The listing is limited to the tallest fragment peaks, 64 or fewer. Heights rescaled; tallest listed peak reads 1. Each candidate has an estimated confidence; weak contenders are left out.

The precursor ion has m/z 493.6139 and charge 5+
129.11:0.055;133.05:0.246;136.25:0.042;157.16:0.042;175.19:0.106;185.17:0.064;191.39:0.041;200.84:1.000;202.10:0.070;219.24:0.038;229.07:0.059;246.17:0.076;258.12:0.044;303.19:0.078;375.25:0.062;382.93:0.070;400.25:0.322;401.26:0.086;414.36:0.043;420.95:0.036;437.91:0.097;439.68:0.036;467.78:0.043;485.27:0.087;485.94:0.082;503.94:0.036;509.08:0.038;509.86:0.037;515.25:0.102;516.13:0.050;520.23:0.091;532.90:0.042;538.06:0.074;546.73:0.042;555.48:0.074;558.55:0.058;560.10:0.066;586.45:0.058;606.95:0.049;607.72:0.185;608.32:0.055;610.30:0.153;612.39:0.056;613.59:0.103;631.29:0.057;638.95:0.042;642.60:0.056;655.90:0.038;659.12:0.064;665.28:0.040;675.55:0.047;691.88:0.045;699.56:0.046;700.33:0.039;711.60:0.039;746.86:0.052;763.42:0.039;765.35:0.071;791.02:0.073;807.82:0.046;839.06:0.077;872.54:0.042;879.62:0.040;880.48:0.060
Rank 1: DIC[Carbamidomethyl]PSAM[Oxidation]GYHNQGHDSYDPKR 98%
Modifications: carbamidomethylation on C3 and oxidation on M7
Monoisotopic mass: 2463.0332 Da
Intensity explained: 41%
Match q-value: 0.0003
Measured neutral mass: 2463.033 Da
Order not shown by the fragments: D1-I2, C3-A6, M7-Y9, H10-H14, S16-Y17
Peak labels:
175.19: y1
200.84: y3++
229.07: b2
303.19: y2
400.25: y3
401.26: y3 isotope
485.27: y12+++
515.25: y4
607.72: y15+++
765.35: y6
880.48: y7

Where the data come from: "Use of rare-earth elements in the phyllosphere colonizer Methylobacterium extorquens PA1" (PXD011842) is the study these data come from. The sample was prepared from Methylorubrum extorquens PA1. Experimental condition: strain: PA1; material: bacterial cells. Digested with trypsin. Tandem mass spectra were obtained on Orbitrap Fusion by means of HCD fragmentation. Expect fragment mass errors of up to 0.5 m/z.